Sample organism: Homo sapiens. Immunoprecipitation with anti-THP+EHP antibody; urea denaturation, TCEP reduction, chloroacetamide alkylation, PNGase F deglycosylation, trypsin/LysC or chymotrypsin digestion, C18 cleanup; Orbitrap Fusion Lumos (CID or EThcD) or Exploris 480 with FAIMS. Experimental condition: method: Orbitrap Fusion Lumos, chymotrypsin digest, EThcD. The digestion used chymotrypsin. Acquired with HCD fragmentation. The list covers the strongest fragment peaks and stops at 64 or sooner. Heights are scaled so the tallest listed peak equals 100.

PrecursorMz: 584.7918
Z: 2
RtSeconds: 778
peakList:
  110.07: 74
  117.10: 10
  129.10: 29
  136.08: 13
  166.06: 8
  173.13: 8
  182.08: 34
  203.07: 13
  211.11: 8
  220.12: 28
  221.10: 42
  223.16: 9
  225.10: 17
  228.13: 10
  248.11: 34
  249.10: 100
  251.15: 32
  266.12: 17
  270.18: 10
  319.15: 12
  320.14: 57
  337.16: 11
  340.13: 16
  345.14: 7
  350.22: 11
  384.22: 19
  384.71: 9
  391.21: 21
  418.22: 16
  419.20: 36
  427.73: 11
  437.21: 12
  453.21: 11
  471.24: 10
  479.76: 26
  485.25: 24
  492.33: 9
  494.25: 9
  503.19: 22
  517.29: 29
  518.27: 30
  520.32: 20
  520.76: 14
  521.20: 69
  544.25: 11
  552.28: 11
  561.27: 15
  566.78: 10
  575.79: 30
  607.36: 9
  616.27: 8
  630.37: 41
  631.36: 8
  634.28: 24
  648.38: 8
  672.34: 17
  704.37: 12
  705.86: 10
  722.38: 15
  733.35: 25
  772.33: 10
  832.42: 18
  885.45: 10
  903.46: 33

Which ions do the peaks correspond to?
110.07 imm H; 136.08 imm Y; 182.08 y1; 203.07 int(SD); 223.16 int(IH-CO); 225.10 int(HS); 248.11 b2-H2O; 249.10 b2-NH3; 251.15 int(IH); 266.12 b2; 270.18 int(AVV); 319.15 b3-H2O; 320.14 b3-NH3; 337.16 b3; 340.13 int(HSD); 350.22 int(VIH); 384.22 b7-H2O²⁺; 384.71 b7-NH3²⁺; 418.22 b4-H2O; 419.20 b4-NH3; 427.73 b8-H2O²⁺; 453.21 int(IHSD); 485.25 b9-H2O²⁺; 494.25 b9²⁺; 503.19 y4-H2O; 517.29 b5-H2O; 518.27 b5-NH3; 520.76 y9²⁺; 521.20 y4; 575.79 precursor-H2O²⁺; 616.27 y5-H2O; 630.37 b6-H2O; 631.36 b6-NH3; 634.28 y5; 648.38 b6; 733.35 y6; 832.42 y7; 885.45 y8-H2O; 903.46 y8

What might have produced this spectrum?
QHAVVIHSDY
Certainty: 0.99
Other possibilities: none in contention

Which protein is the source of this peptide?
IgGFc-binding protein (FCGBP, Q9Y6R7), residues 105 to 114.

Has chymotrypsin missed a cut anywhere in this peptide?
It has none.

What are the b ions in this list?
b2, b3, b6 and b9.

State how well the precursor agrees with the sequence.
The mass error is +1.5 ppm, as the calculated m/z is 584.7909.